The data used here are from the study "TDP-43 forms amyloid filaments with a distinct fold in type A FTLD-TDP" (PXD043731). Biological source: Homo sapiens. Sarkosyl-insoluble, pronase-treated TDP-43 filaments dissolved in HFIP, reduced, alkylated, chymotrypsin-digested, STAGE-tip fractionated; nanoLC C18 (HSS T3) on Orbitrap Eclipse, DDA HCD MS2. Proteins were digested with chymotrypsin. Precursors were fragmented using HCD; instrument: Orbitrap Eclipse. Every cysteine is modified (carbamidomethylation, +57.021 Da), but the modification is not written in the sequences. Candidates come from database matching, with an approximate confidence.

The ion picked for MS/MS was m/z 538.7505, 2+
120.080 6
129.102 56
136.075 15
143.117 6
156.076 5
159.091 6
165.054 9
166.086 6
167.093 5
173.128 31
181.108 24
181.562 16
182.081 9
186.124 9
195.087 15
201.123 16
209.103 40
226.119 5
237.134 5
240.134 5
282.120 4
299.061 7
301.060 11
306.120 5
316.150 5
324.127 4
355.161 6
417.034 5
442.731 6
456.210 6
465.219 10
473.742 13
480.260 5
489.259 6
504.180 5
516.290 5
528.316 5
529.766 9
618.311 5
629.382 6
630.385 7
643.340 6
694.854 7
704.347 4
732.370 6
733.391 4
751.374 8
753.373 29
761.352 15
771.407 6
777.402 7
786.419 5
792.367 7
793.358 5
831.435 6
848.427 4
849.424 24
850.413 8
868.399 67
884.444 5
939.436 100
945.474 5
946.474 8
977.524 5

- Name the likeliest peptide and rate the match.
  1. HADCIRGTF: 0.99

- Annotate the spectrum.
  120.080: immonium F | 166.086: y1 | 181.108: a2 | 209.103: b2 | 306.120: b3-H2O | 324.127: b3 | 456.210: b8^2+ | 480.260: y4 | 753.373: y6 | 792.367: b7-H2O | 868.399: y7 | 939.436: y8

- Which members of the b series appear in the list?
  b2, b3 and b8.

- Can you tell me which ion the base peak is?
  The identity of the m/z 939.436 peak is y8: the last 8 residues (ADCIRGTF), charge 1+.

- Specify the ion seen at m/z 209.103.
  Ion: b2. m/z: 209.103. Corresponds to the first 2 residues (HA), charge 1+.

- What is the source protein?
  Glutathione S-transferase theta-2B (GSTT2B, P0CG30), residues 102 to 110; the same sequence is also encoded elsewhere (other genes: 1).